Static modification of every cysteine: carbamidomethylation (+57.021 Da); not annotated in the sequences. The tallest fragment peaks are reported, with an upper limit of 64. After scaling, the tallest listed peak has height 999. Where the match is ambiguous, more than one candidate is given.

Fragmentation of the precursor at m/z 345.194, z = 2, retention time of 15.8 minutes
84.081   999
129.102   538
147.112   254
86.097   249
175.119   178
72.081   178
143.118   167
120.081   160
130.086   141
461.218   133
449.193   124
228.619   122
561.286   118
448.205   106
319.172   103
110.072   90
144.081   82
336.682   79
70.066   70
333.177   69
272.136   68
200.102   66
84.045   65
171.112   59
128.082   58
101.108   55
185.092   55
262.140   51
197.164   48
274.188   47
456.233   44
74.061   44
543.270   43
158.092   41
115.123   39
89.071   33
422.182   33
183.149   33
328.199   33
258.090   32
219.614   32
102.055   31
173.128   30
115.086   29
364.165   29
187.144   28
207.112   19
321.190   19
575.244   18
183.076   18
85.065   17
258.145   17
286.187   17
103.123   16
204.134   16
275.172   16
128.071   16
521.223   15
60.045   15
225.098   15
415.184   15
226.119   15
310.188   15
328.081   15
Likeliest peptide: SLGVGEK
ID confidence: uncertain
Other candidates: nothing close
Measured neutral mass: 688.373 Da
Fragment assignments: a1 = 60.045; imm V = 72.081; imm E-H2O = 84.045; imm K-NH3 = 84.081; imm L/I = 86.097; imm K = 101.108; imm E = 102.055; y1-H2O = 129.102; y1-NH3 = 130.086; y1 = 147.112; a2 = 173.128; b3 = 258.145; y3 = 333.177; precursor-NH3++ = 336.682; b6 = 543.270

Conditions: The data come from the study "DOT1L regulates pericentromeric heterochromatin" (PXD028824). The sample comes from Mus musculus. Sample conditions: material: embryonic stem cells. The digest was prepared with trypsin. For these measurements the instrument was Q Exactive Plus.